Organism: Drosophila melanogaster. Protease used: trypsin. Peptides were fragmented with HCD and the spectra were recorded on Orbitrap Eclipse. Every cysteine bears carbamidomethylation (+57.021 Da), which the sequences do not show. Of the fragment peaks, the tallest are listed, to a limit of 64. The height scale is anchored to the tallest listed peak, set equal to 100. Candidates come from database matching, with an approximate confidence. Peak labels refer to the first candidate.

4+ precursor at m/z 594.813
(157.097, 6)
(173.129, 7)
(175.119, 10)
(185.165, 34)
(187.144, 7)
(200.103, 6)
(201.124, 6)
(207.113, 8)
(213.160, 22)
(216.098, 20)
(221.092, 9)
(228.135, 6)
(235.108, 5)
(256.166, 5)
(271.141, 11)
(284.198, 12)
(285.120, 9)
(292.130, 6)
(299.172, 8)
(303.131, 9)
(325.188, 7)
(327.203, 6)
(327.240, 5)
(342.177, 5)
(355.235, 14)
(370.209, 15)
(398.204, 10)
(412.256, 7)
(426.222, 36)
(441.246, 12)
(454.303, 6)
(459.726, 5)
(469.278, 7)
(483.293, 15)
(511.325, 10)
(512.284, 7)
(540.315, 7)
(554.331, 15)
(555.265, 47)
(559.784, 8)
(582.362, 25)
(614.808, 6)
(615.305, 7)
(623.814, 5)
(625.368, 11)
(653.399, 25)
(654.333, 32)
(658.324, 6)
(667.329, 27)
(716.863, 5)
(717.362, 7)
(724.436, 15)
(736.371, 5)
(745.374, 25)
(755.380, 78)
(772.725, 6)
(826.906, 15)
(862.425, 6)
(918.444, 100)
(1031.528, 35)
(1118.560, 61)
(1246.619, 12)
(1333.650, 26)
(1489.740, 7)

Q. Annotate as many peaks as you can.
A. 175.119: y1 +R; 426.222: y4 +GGH; 555.265: y5 +E; 654.333: y6 +V; 755.380: y7 +T; 918.444: y8 +Y; 459.726: y8^2; 1031.528: y9 +L; 1118.560: y10 +S; 559.784: y10^2; 1246.619: y11 +Q; 623.814: y11^2; 1333.650: y12 +S; 667.329: y12^2; 716.863: y13^2 +V; 1489.740: y14 +G; 745.374: y14^2; 826.906: y15^2 +Y; 862.425: y16^2 +A; 213.160: b2 +VL; 284.198: b3 +A; 355.235: b4 +A; 454.303: b5 +V; 511.325: b6 +G; 582.362: b7 +A; 653.399: b8 +A; 724.436: b9 +A; 614.808: y11-H2O^2; 615.305: y11-NH3^2; 658.324: y12-H2O^2; 736.371: y14-H2O^2; 185.165: a2; 327.240: a4; 157.097: internal VG; 173.129: internal SL-CO; 200.103: internal GAA; 201.124: internal SL; 207.113: internal AY-CO; 216.098: internal SQ; 221.092: internal YG; 228.135: internal AVG; 235.108: internal AY; 256.166: internal LAA; 271.141: internal GAAA; 285.120: internal SQS-H2O; 292.130: internal AYG; 299.172: internal AAVG; 303.131: internal SQS; 717.362: y13^2 M+1

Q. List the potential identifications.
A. VLAAVGAAAYGVSQSLYTVEGGHR
Assignment confidence: 0.99
Competing matches: -

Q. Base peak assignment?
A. m/z 918.444 represents y8, namely the last 8 residues (YTVEGGHR), charge 1+.

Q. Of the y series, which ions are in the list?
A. y1, y4, y5, y6, y7, y8, y9, y10, y11, y12, y13, y14, y15 and y16.

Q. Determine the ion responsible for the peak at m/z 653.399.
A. You are looking at b8 at m/z 653.399, which corresponds to the first 8 residues (VLAAVGAA), charge 1+.

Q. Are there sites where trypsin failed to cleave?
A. No, none.